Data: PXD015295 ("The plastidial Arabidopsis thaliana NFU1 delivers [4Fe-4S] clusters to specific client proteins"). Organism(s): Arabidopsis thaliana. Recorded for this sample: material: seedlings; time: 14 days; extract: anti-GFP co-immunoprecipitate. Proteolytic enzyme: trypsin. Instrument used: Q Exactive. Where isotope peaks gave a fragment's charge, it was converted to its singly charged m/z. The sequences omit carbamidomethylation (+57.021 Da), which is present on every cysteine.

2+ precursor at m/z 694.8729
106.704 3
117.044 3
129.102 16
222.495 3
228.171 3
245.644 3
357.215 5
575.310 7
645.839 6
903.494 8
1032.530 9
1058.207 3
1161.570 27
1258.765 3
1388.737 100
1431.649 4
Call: VKEEAEKSALER (strong, 90%)
PTMs: none
Monoisotopic mass: 1387.7307 Da
Precursor mass error: +0.4 ppm
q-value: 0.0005
Observed mass: 1387.731 Da
Residues the ladder does not order: V1-K2, A5-K7, S8-R12
Ion assignments: 228.17 [b2]; 357.22 [b3]; 575.31 [y5]; 903.49 [y8]; 1032.53 [y9]; 1161.57 [y10]; 1388.74 [precursor]